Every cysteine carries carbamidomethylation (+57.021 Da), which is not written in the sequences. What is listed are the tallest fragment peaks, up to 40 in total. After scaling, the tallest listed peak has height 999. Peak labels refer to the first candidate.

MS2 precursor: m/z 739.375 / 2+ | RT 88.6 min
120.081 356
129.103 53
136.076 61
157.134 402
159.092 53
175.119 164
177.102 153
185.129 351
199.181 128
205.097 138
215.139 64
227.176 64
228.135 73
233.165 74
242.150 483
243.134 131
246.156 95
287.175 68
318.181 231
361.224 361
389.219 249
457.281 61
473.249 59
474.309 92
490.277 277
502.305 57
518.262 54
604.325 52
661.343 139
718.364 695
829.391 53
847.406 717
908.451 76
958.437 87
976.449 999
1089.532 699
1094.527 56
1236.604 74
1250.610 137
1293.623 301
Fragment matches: 175.119 is y1; 246.156 is y2; 490.277 is y4; 604.325 is y5; 661.343 is y6; 718.364 is y7; 847.406 is y8; 976.449 is y9; 1089.532 is y10; 1236.604 is y11; 1293.623 is y12; 185.129 is b2; 242.150 is b3; 389.219 is b4; 502.305 is b5; 473.249 is y4-NH3; 829.391 is y8-H2O; 958.437 is y9-H2O; 157.134 is a2; 361.224 is a4; 474.309 is a5; 177.102 is GF-CO internal; 205.097 is GF internal; 215.139 is LE-CO internal; 243.134 is LE internal; 318.181 is LGF internal; 120.081 is immonium F
Suggested sequence: ALGFLEEGGNPFAR [99%]
Modified residues: none
Molecular formula: C67H100N18O20
Calculated mass: 1476.7361 Da
Neutral mass: 1476.735 Da

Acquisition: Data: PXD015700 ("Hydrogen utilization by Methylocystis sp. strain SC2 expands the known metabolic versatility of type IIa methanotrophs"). Sample: Methylocystis hydrogenophila. Recorded for this sample: strain: SC2; material: cells. Digestion of the proteins employed trypsin. For these measurements the instrument was Q Exactive.